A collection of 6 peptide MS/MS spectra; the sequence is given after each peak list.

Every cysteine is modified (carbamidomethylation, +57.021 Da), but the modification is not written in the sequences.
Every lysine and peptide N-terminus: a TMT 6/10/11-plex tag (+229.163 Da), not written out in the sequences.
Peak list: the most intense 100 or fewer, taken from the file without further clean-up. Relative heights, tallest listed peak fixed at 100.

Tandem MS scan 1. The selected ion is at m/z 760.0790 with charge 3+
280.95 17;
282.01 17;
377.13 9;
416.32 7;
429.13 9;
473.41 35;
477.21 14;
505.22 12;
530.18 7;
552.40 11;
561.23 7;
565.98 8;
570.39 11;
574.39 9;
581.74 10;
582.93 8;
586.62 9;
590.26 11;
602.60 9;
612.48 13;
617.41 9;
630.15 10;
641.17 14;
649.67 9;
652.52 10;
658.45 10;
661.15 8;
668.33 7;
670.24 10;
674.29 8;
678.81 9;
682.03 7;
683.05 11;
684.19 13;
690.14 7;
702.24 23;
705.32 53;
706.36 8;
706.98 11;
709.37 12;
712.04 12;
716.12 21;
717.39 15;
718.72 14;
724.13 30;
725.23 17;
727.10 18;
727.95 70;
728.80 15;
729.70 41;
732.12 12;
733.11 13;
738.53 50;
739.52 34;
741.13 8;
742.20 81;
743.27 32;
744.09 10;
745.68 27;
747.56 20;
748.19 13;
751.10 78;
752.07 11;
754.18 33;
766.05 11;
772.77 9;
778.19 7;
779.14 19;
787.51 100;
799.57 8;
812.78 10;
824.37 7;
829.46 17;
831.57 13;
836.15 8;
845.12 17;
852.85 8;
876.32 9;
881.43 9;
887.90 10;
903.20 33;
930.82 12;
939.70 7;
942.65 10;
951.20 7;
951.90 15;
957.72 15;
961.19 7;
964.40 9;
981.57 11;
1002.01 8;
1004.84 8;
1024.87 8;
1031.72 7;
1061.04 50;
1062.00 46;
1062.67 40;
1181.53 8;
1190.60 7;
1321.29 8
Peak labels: [(473.41, "y2"), (477.21, "b2"), (552.40, "b9-H2O²⁺"), (561.23, "b9²⁺"), (590.26, "b3"), (630.15, "y9²⁺"), (658.45, "y10²⁺"), (661.15, "b11²⁺"), (702.24, "y11²⁺"), (705.32, "b4"), (706.36, "b4 13C"), (742.20, "y4"), (743.27, "y4 13C"), (754.18, "precursor-H2O³⁺"), (787.51, "y13²⁺"), (829.46, "y5"), (845.12, "y14²⁺"), (876.32, "b6"), (903.20, "b15²⁺"), (951.90, "b16²⁺"), (957.72, "y6"), (981.57, "y16²⁺"), (1190.60, "b10-H2O")]
Interpretation: SCIDGNSGTSIQSLRPK [confident, 99%]

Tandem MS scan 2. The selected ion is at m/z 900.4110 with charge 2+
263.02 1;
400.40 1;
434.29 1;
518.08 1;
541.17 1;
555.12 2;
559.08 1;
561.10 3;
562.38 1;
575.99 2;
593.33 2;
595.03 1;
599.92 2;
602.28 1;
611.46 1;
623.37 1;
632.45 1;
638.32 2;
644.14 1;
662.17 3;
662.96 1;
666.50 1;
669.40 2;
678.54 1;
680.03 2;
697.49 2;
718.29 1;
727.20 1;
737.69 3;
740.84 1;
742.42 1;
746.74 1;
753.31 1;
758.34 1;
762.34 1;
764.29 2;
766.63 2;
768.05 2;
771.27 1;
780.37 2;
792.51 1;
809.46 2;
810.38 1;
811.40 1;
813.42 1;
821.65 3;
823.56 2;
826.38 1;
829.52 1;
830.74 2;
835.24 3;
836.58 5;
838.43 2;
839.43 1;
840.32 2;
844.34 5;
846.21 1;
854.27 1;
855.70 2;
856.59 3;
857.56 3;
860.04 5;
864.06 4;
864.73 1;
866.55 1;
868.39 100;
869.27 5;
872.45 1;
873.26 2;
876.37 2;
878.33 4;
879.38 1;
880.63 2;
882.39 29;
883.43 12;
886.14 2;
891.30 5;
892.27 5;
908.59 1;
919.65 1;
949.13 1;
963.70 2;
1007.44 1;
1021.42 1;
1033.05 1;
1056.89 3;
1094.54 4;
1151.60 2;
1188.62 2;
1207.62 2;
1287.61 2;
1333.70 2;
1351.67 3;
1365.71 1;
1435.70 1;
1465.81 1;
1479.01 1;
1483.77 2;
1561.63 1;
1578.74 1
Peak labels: [(561.10, "y4-NH3"), (1094.54, "y9"), (1351.67, "b10")]
Interpretation: SM[Oxidation]ELSDISNENCR [probable, 90%]

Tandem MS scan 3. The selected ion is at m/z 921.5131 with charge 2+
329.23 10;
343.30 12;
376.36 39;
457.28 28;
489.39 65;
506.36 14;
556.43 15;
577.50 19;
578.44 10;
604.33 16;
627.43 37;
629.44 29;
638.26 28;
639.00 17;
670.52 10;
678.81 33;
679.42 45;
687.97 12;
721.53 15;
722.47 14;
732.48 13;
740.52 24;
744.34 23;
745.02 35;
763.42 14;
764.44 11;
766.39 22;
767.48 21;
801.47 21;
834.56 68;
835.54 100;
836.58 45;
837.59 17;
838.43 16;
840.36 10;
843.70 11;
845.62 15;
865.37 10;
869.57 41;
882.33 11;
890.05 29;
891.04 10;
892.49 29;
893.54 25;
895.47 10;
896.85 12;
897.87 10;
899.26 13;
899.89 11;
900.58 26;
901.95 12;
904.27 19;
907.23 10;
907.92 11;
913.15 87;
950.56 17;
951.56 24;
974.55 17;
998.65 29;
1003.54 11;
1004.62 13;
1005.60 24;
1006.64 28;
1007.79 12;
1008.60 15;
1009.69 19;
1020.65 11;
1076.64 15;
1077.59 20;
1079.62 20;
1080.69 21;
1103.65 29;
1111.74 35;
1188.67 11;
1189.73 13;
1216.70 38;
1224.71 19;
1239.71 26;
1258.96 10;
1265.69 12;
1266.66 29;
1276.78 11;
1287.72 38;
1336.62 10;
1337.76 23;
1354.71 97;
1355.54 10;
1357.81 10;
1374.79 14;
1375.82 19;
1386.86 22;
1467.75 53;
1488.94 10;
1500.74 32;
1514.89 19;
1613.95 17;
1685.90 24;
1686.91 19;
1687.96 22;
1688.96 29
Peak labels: [(343.30, "b1"), (376.36, "y1"), (506.36, "b2"), (577.50, "b3"), (763.42, "b4"), (766.39, "y4"), (892.49, "b5"), (950.56, "y6"), (1005.60, "b6"), (1076.64, "b7"), (1079.62, "y7"), (1265.69, "y8"), (1336.62, "y9")]
Interpretation: LYAWELAFQDK [probable, 90%]

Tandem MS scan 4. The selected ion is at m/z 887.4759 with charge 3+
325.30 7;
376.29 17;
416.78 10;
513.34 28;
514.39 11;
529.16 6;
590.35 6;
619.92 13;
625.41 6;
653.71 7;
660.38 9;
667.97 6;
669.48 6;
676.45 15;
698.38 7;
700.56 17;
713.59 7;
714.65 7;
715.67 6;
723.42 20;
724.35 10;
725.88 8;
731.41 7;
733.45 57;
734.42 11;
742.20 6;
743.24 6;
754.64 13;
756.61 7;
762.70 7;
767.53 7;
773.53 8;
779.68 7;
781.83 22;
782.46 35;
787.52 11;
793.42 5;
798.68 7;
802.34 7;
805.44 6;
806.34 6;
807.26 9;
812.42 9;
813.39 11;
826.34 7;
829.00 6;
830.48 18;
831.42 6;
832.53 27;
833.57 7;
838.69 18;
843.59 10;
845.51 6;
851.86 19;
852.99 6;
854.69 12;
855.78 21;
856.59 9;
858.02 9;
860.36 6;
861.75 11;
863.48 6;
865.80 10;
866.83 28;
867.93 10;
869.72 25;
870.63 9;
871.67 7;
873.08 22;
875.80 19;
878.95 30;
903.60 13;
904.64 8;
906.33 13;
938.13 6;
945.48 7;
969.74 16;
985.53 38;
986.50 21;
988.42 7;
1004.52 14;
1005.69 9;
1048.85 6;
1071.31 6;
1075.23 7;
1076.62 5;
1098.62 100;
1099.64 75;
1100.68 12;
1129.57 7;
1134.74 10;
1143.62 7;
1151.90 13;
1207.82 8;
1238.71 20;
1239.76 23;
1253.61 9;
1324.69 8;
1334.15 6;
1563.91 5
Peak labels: [(376.29, "y1"), (416.78, "y5²⁺"), (513.34, "y2"), (514.39, "y2 13C"), (590.35, "b3-H2O"), (619.92, "y9²⁺"), (660.38, "y10-H2O²⁺"), (669.48, "y10²⁺"), (676.45, "y3"), (723.42, "b4"), (724.35, "b4 13C"), (733.45, "y4"), (734.42, "y4 13C"), (829.00, "b12²⁺"), (832.53, "y5"), (833.57, "y5 13C"), (838.69, "y13²⁺"), (903.60, "y6"), (904.64, "y6 13C"), (969.74, "y15²⁺"), (985.53, "b6"), (986.50, "b6 13C"), (1004.52, "y7"), (1005.69, "y7 13C"), (1098.62, "b7"), (1099.64, "b7 13C"), (1238.71, "y9")]
Interpretation: SQYDYVLPQVSFTAVGYHK [confident, 99%]

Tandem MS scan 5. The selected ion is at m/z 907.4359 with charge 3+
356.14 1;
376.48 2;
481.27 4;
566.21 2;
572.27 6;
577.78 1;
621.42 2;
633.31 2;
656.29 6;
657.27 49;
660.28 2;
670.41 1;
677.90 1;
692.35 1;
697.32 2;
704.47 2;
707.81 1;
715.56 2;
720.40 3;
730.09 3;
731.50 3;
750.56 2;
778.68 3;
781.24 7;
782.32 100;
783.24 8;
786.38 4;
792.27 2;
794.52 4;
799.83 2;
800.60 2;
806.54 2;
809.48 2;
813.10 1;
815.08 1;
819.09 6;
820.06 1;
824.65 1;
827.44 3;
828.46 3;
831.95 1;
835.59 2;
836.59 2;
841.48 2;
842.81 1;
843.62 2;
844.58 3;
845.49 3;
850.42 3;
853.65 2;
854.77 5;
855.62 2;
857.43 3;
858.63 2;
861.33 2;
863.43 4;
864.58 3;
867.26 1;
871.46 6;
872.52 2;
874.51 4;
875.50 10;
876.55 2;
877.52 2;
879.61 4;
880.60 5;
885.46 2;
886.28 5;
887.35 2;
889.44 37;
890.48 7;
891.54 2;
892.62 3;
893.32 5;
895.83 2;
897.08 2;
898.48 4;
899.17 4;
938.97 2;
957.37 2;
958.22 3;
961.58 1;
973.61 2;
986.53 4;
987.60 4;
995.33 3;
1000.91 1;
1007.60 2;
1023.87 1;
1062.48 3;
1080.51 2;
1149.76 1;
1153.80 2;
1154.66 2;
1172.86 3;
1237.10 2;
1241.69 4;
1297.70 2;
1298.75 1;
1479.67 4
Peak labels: [(657.27, "y5-NH3"), (731.50, "y6"), (786.38, "y13²⁺"), (844.58, "y7"), (857.43, "b15²⁺"), (880.60, "y15²⁺"), (938.97, "b16²⁺"), (1007.60, "y8"), (1241.69, "y10"), (1479.67, "b13")]
Interpretation: SGSGDEQAGMNSEPHYLGILCIR [probable, 90%]

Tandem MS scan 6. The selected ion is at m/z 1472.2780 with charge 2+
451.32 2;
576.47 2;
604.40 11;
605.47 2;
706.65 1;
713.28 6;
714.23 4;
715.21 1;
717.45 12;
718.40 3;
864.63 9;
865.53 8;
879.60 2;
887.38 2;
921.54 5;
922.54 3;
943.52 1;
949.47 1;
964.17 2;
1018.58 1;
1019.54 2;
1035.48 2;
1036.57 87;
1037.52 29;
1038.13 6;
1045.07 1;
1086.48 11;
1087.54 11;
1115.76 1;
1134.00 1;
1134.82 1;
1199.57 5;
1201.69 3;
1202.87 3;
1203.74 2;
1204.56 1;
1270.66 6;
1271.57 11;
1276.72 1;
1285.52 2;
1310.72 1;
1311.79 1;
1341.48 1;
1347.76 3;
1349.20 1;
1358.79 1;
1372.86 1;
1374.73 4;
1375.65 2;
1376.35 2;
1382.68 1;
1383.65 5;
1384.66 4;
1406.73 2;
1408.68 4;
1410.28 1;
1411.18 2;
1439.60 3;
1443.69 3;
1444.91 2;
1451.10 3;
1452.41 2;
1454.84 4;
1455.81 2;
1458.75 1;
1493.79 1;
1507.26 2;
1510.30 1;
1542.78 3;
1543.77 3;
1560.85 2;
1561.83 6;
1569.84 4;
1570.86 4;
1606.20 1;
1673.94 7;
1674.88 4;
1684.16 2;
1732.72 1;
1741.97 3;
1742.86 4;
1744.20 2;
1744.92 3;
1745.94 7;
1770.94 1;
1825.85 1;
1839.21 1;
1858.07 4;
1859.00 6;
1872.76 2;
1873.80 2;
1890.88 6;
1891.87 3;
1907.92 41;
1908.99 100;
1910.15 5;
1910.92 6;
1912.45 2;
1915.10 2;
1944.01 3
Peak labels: [(451.32, "y3"), (604.40, "b3"), (605.47, "b3 13C"), (713.28, "y5"), (717.45, "b4"), (718.40, "b4 13C"), (864.63, "b5"), (921.54, "b6"), (922.54, "b6 13C"), (1019.54, "b7-NH3"), (1036.57, "b7"), (1037.52, "b7 13C"), (1086.48, "y9"), (1199.57, "y10"), (1270.66, "y11"), (1374.73, "b10"), (1375.65, "b10 13C"), (1383.65, "y12"), (1384.66, "y12 13C"), (1443.69, "b11-H2O"), (1542.78, "b12-H2O"), (1569.84, "y14"), (1570.86, "y14 13C"), (1673.94, "b13"), (1674.88, "b13 13C"), (1744.92, "b14"), (1858.07, "b15"), (1859.00, "b15 13C"), (1890.88, "y17-NH3"), (1891.87, "y17-NH3 13C"), (1907.92, "y17"), (1915.10, "b16")]
Interpretation: NIFIFGDPQLSVIALGSNDFDIYR [confident, 99%]

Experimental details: Species sampled: Mus musculus. Experimental condition: strain: NIH3T3; material: cell lysate; extract: biotinylated 20(S)-hydroxycholesterol probe pulldown; method: TMT6plex labelling, real-time search. The digest was prepared with trypsin. Fragmentation was carried out by CID. Fragment tolerance: 0.5 m/z.